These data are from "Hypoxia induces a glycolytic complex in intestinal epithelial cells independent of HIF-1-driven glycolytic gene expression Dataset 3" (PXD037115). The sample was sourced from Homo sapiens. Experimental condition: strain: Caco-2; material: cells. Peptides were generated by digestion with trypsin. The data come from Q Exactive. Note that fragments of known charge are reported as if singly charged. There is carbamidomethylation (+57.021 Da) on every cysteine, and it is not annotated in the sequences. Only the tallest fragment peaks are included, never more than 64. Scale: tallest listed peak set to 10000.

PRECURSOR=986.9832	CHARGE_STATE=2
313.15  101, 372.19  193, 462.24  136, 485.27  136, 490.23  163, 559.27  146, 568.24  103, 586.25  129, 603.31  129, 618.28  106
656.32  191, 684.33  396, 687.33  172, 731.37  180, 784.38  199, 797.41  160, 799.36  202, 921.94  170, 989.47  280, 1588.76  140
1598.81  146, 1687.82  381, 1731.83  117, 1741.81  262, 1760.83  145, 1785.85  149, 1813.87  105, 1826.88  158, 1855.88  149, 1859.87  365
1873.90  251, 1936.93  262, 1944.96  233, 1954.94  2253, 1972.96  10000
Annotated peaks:
precursor: 1972.96
y14: 1687.82
y16: 1859.87
y16-NH3++: 921.94
b5: 490.23
b16: 1826.88
y15-NH3: 1785.85
a5: 462.24
b6: 603.31
Candidates:
#1 IGDFGLARIM[Oxidation]DPHYSHK, likely, 75%
#2 IGDFGLARIMDPH[Oxidation]YSHK, long shot, 5%
#3 IGDFGLARIMDPHYSH[Oxidation]K, long shot, 5%
Same sequence; the site is what is uncertain.